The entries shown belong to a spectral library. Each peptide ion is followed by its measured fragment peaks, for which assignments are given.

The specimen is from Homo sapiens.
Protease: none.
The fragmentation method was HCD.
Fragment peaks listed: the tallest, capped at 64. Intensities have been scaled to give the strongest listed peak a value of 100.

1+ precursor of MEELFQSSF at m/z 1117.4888
(120.081 34) imm(F)
(129.072 4)
(146.556 33)
(146.569 8)
(162.091 7)
(165.103 10)
(166.086 10) y1+
(178.255 13)
(188.106 7)
(216.097 7)
(233.096 18) a2+
(233.164 13)
(243.134 15)
(253.119 8) y2+
(259.094 20)
(261.091 61) b2+
(261.160 11)
(267.787 7)
(276.134 38)
(344.636 7)
(354.168 15)
(363.170 8) internal FQS
(372.182 18)
(390.133 100) b3+
(402.234 8)
(408.156 8)
(432.135 8)
(450.198 14) y4-H2O+
(475.224 11) a4+
(492.182 10)
(503.219 27) b4+
(506.092 7)
(531.013 6)
(537.202 11)
(553.672 7)
(594.804 8)
(622.283 10)
(622.393 6)
(645.960 6)
(648.233 5)
(650.289 7) b5+
(803.306 7)
(811.104 8)
(815.485 8)
(834.743 6)
(902.358 7)
(904.065 8)
(911.961 8)
(973.087 9)
(976.778 7)
(1023.127 7)
(1057.608 8)
(1064.611 8)
(1065.146 9)
(1066.119 8)
(1086.654 7)
(1108.168 11)
(1108.639 11)
(1111.351 10)
(1111.664 8)
(1120.694 7)
Match confidence: 0.99

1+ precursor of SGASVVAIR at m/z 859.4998
(112.087 6) imm(R-NH3)
(129.102 6)
(138.054 5)
(144.843 5)
(146.552 6)
(157.133 7)
(158.092 10)
(175.119 100) y1+
(178.251 10)
(178.271 17)
(216.099 6) b3+
(240.130 6)
(250.449 5)
(270.142 6)
(271.176 19)
(276.468 5)
(285.119 21) b4-H2O+
(286.178 6) internal SVV
(287.135 6)
(288.203 9) y2+
(297.155 7)
(303.130 29) b4+
(306.179 6)
(313.151 8)
(315.165 8) internal GASV
(342.214 18)
(356.192 16)
(357.216 6) internal ASVV
(359.240 10) y3+
(366.177 8)
(374.206 24) a5+
(384.188 75) b5-H2O+
(386.203 5)
(394.211 6)
(402.199 45) b5+
(441.283 13) y4-NH3+
(456.189 5)
(456.254 9)
(458.310 9) y4+
(465.246 9)
(467.052 6)
(473.235 8)
(483.256 29) b6-H2O+
(485.255 5)
(493.653 5)
(501.266 28) b6+
(536.288 8)
(544.312 8) a7+
(554.294 33) b7-H2O+
(556.693 5)
(561.805 7)
(569.279 5)
(571.871 5)
(572.310 26) b7+
(587.302 6)
(596.337 6)
(667.375 8) b8-H2O+
(685.391 12) b8+
(755.144 7)
(805.515 5)
(817.479 17)
(829.490 32)
(841.491 57) precursor-H2O+
(842.478 27) precursor-NH3+
Match confidence: 0.99

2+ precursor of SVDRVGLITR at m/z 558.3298
(120.081 5)
(129.102 27)
(136.076 6)
(147.112 11)
(159.113 100) a2+
(169.098 5) b2-H2O+
(173.129 6)
(175.119 30) y1+
(178.263 15)
(187.108 31) b2+
(201.123 8)
(215.139 11) internal IT
(217.082 10)
(245.076 5)
(249.712 5)
(259.140 15) y2-NH3+
(260.198 10)
(277.117 6)
(289.470 5)
(299.171 27)
(302.134 5) b3+
(303.137 6)
(407.204 7)
(407.766 54) y7++
(430.921 5)
(436.738 7)
(441.209 9) b4-NH3+
(443.683 7)
(444.269 6)
(457.799 12)
(458.234 8) b4+
(465.285 5)
(485.277 6)
(529.376 5)
(536.322 13)
(536.811 6)
(540.328 7)
(540.821 6)
(543.324 10)
(548.799 5)
(549.323 15) precursor-H2O++
(549.821 29) precursor-NH3++
(550.314 6)
(614.327 6) b6+
(658.425 16) y6+
(689.442 6)
(727.415 15) b7+
(757.379 5)
(812.376 7)
(813.393 45)
(814.412 6)
(815.819 5)
(840.487 17) b8+
(841.503 8)
(855.464 7)
(872.466 11)
(874.490 8)
(912.529 23) y8-NH3+
(913.536 25) y8-NH3+ isotope
(914.579 13)
(928.422 40)
(941.541 19) b9+
(959.541 11)
(1106.577 5)
Match confidence: 0.99

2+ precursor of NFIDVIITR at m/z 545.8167
(112.076 5)
(120.081 28) imm(F)
(130.065 7)
(131.085 4)
(133.085 4)
(136.076 6)
(138.092 6)
(143.118 9)
(164.108 5)
(175.087 5)
(175.119 7) y1+
(178.255 10)
(195.113 5)
(217.098 15)
(233.166 9) internal FI-CO
(234.124 90) a2+
(261.162 5) internal FI
(262.118 34) b2+
(276.167 5) y2+
(316.165 4)
(324.584 3)
(328.186 8) internal IDV
(357.192 3) b3-H2O+
(364.561 4)
(366.224 3)
(372.226 5) y3-NH3+
(375.197 14)
(386.259 3)
(388.251 3)
(389.251 15) y3+
(403.255 3)
(405.226 5)
(418.256 3)
(428.272 3)
(454.946 4)
(460.291 7)
(460.618 5)
(461.279 6)
(488.306 6)
(488.648 4)
(488.971 3)
(502.334 22) y4+
(510.649 8)
(516.655 5)
(517.322 4)
(517.659 6)
(517.997 4)
(524.331 3)
(527.333 6)
(534.332 3)
(536.341 4)
(539.998 6)
(542.338 3)
(601.403 34) y5+
(640.366 5)
(660.384 4)
(716.431 100) y6+
(727.425 4)
(755.394 3)
(829.514 94) y7+
(839.492 3)
(919.456 7)
(976.583 4) y8+
(986.566 21)
Match confidence: 0.99

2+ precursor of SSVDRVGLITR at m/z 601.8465
(129.102 17)
(130.086 9)
(147.112 20)
(175.073 7) b2+
(175.119 24) y1+
(178.255 19)
(183.149 22)
(187.107 27)
(201.123 9)
(211.143 11)
(215.102 26)
(246.181 19)
(256.129 10) b3-H2O+
(259.140 18) y2-NH3+
(270.143 6)
(312.193 9)
(316.150 8)
(317.219 12)
(338.666 12)
(345.537 7)
(357.090 6)
(369.181 9)
(378.206 9)
(381.419 6)
(387.210 13)
(407.768 62) y7++
(434.751 9)
(443.744 10)
(482.294 7)
(483.958 6)
(489.232 7)
(492.242 8)
(545.271 8) b5+
(559.355 24) y5+
(573.302 9)
(579.840 13)
(580.833 8)
(584.370 16)
(586.840 7)
(592.847 33) precursor-H2O++
(593.828 9)
(658.427 20) y6+
(676.327 100)
(755.406 13)
(773.415 17)
(814.441 17) b8+
(882.335 7)
(886.469 87)
(899.528 13) a9+
(912.525 30) y8-NH3+
(927.526 20) b9+
(929.545 9) y8+
(937.337 10)
(956.015 7)
(957.537 37)
(958.522 14)
(985.536 7)
(987.512 16)
(1011.573 9)
(1028.588 23) b10+
(1029.613 8)
(1037.746 8)
(1046.580 7)
(1056.599 17)
Match confidence: 0.99

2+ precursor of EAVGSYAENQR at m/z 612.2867
(129.102 7) internal VG-CO
(129.436 2)
(130.230 2)
(136.075 9) imm(Y)
(146.558 22)
(146.570 3)
(146.786 2)
(148.059 2)
(157.097 5) internal VG
(161.815 2)
(173.092 17) a2+
(175.119 5) y1+
(178.263 16)
(183.077 9) b2-H2O+
(201.087 32) b2+
(203.103 3)
(213.597 4)
(231.790 4)
(244.130 8) internal VGS
(254.149 7)
(282.146 11) b3-H2O+
(288.681 4)
(353.536 4)
(355.071 17)
(357.069 16)
(398.957 5)
(408.189 9)
(417.223 7) y3+
(458.135 5)
(525.873 4)
(539.283 5)
(546.266 18) y4+
(580.777 5)
(585.376 4)
(602.782 5)
(617.302 41) y5+
(671.533 4)
(674.863 4)
(726.401 5)
(737.344 5)
(741.463 4)
(780.365 34) y6+
(867.395 24) y7+
(887.500 4)
(906.417 8) y8-H2O+
(907.379 7)
(922.057 5)
(924.419 100) y8+
(952.492 5)
(962.789 5)
(1023.491 17) y9+
(1024.474 8)
(1073.867 5)
(1216.754 5)
Match confidence: 0.99